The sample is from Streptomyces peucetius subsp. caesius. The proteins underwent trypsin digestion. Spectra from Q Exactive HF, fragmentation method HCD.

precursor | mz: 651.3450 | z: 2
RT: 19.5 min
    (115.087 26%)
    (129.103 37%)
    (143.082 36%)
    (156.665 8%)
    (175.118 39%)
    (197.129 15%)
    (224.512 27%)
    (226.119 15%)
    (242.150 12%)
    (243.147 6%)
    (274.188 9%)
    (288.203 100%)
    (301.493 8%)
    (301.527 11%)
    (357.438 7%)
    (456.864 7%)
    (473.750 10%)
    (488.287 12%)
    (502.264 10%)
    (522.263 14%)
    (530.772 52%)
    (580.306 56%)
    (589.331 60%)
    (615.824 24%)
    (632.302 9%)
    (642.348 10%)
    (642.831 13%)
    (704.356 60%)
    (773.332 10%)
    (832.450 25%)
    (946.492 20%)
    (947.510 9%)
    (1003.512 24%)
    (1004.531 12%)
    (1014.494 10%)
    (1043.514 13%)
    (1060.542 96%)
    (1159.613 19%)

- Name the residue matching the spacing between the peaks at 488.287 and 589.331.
  The residue matching the gap of 101.044 is threonine (T), residue mass 101.048.

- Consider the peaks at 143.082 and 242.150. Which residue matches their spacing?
  Gap 99.068: valine (V), residue mass 99.068.

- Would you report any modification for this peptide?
  The answer is no.

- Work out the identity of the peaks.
  175.118: y1 | 288.203: y2 | 488.287: y4 | 589.331: y5 | 704.356: y6 | 832.450: y7 | 946.492: y8 | 473.750: y8^2 | 1003.512: y9 | 502.264: y9^2 | 1060.542: y10 | 530.772: y10^2 | 1159.613: y11 | 580.306: y11^2 | 615.824: y12^2 | 143.082: b2 | 242.150: b3 | 1014.494: b11 | 1043.514: y10-NH3 | 522.263: y10-NH3^2 | 115.087: a2 | 642.348: precursor-H2O^2 | 642.831: precursor-NH3^2 | 243.147: int. NK

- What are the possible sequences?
  AAVGGNKDTAEIR (secure, 99%)

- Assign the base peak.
  The peak at m/z 288.203 is assigned to y2, which represents the last 2 residues (IR), charge 1+.

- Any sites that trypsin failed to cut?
  The count is 1, after K7.